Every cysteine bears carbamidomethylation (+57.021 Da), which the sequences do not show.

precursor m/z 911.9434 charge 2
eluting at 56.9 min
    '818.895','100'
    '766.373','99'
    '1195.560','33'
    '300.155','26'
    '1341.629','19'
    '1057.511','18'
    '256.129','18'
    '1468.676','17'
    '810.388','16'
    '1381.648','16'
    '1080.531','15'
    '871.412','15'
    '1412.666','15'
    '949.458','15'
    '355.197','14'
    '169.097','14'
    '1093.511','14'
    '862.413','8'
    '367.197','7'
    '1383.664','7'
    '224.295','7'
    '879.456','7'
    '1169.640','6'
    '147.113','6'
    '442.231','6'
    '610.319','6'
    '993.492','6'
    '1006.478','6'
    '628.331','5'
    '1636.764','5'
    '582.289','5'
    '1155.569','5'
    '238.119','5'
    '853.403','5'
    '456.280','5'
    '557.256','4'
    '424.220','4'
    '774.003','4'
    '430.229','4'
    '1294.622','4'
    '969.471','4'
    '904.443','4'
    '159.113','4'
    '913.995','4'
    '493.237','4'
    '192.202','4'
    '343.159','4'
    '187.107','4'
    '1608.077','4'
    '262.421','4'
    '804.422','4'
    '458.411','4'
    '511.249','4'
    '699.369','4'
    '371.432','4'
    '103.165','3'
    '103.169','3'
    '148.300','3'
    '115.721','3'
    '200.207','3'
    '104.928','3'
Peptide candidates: {"VSPASSVDSNIPSSQGYK": "99%"}
Mods: none
Chemical formula: C77H123N21O30
Error: -1.2 ppm
Explained intensity: 69%
Bond coverage: 13 of 17
Source protein: AF4/FMR2 family member 4 (AFF4, Q9UHB7)
Protein positions: 486-503
Fragment annotation: y1 = 147.113, a2 = 159.113, b2-H2O = 169.097, b2 = 187.107, internal SPA-H2O = 238.119, internal SPA = 256.129, internal SPAS = 343.159, b4 = 355.197, y3 = 367.197, b5-H2O = 424.220, b5 = 442.231, b6-H2O = 511.249, internal PASSVD = 557.256, y5 = 582.289, b7-H2O = 610.319, b7 = 628.331, y7 = 766.373, y16-NH3²⁺ = 810.388, y16²⁺ = 818.895, y17-H2O²⁺ = 853.403, y17²⁺ = 862.413, y8 = 879.456, y9 = 993.492, b11 = 1057.511, y10 = 1080.531, y11 = 1195.560, y12 = 1294.622, y13 = 1381.648, y14 = 1468.676, y16 = 1636.764

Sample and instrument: Taxon: Homo sapiens. The sample: material: cells; strain: 143B.TK- and its rho0 derivative (mixed); method: SILAC labelling, Q Exactive; silac mix: rho0 cells versus parental 143B.TK- cells. Enzyme: trypsin. Dissociation method: HCD.